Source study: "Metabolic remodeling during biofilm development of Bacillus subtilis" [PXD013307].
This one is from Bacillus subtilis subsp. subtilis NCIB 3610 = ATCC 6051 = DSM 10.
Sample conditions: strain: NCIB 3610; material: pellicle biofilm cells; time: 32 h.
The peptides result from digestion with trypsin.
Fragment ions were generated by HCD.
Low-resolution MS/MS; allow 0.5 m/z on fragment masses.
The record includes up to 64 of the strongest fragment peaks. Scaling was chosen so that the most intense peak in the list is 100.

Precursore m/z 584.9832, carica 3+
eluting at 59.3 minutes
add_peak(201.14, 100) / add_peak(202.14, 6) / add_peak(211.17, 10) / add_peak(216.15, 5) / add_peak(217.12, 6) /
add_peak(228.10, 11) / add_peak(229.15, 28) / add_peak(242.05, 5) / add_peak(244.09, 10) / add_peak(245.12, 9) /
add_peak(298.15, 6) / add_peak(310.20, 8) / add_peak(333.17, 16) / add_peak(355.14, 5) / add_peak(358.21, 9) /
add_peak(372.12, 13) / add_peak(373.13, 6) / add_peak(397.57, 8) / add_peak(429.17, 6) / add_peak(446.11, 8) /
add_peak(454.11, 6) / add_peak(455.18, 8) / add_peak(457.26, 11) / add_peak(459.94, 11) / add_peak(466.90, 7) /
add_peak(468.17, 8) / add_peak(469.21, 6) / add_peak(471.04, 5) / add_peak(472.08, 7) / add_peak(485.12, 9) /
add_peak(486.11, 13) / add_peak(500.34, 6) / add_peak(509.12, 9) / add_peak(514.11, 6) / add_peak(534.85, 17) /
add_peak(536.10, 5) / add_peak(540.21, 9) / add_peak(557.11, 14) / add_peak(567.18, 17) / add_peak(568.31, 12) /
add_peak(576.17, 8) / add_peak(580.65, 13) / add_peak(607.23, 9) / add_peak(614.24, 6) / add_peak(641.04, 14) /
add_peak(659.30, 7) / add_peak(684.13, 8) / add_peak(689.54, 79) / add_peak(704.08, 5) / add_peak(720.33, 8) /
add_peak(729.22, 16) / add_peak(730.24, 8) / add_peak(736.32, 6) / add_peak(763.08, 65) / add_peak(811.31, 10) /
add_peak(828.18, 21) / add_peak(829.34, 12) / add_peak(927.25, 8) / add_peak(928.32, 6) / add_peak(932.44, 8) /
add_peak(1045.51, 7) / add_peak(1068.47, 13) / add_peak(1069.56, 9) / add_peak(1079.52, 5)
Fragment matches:
201.14  a2
211.17  b2-H2O
229.15  b2
333.17  y2
358.21  b3-H2O
429.17  y3-NH3
446.11  y3
455.18  b4-H2O
457.26  y7-H2O²⁺
509.12  y12³⁺
534.85  y8²⁺
540.21  b9²⁺
641.04  y10²⁺
689.54  y11²⁺
763.08  y12²⁺
932.44  b8-H2O
1068.47  y8
1069.56  y8 isotope
1079.52  b9
Ranking:
- DIFPLVHQELDIWK [very strong]
Intensity explained: 52%
Measured neutral mass: 1751.928 Da